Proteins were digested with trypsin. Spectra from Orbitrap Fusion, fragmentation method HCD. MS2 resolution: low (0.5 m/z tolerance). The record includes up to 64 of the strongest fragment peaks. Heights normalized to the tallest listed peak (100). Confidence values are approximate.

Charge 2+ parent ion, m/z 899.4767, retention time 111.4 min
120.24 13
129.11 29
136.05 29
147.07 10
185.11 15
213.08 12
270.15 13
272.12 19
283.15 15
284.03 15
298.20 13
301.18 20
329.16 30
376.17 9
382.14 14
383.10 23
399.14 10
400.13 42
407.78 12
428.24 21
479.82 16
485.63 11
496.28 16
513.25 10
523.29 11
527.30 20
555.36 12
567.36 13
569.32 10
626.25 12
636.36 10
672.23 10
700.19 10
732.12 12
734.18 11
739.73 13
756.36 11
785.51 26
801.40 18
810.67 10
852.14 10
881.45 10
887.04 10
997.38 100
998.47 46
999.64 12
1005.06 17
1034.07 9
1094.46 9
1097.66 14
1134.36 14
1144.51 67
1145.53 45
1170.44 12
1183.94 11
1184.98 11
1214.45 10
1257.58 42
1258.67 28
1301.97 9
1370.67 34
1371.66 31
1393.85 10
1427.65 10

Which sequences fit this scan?
* VGDGVLLFPDAFSFSVK	high

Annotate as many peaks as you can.
120.24: imm(F), 129.11: a2 or y1-H2O, 147.07: y1, 272.12: b3, 301.18: a4, 329.16: b4, 400.13: a5, 428.24: b5, 513.25: a6, 523.29: b6-H2O, 567.36: y5, 626.25: a7, 636.36: b7-H2O, 785.51: y7, 801.40: b8, 997.38: y9, 998.47: y9 13C, 1144.51: y10, 1145.53: y10 13C, 1257.58: y11, 1258.67: y11 13C, 1370.67: y12, 1371.66: y12 13C